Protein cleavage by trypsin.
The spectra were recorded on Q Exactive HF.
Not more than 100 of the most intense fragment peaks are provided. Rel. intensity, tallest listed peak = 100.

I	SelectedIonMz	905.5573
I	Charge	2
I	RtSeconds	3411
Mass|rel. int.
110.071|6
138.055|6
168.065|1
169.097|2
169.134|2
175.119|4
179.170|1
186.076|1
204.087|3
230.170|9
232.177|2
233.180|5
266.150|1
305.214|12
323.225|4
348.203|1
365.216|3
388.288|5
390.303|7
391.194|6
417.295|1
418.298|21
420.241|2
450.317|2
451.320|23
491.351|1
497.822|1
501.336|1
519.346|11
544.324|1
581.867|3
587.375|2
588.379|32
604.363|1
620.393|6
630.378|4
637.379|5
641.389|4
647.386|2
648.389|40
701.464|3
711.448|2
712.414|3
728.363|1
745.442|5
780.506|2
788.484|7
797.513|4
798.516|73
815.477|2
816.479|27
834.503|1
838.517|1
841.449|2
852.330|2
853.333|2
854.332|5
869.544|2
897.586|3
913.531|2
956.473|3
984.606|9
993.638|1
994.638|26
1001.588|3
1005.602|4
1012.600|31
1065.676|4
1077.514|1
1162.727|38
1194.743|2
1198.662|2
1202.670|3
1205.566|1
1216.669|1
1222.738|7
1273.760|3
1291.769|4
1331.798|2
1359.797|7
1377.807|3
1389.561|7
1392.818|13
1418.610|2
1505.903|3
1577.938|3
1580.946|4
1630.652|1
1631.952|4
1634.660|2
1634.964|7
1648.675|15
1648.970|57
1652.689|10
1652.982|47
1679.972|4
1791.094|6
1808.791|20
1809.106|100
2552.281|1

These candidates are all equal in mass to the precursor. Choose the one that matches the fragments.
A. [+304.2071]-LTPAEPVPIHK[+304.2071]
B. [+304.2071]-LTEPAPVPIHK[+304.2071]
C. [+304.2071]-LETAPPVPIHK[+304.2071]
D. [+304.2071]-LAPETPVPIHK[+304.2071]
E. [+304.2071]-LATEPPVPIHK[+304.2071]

The answer is B. Totals of matched b and y ions: 16 for A, 21 for B, 17 for C, 14 for D and 14 for E.

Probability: 0.99
Interpreted peaks:
ion	m/z
y4	798.516
b3	648.389
y8	1162.727
y2	588.379
b7	1012.600
b5	816.479
y6	994.638
y1	451.320
b1	418.298
y10	1392.818
intact tag	305.214
b2	519.346
a7	984.606
b9	1222.738
a5	788.484
a1	390.303
b10	1359.797
a3	620.393
immonium H	110.071
y9-H2O^2	637.379
b4	745.442
b3-H2O	630.378
y7	1065.676
y9	1291.769
y9-H2O	1273.760
y8^2	581.867
y3	701.464
y5	897.586
int. PAPV	365.216
b6	913.531
a9	1194.743
a10	1331.798
y4-H2O	780.506
int. PA	169.097
int. PIH	348.203
b2-H2O	501.336
int. PAP	266.150
y6^2	497.822
a2	491.351
int. PVPIH	544.324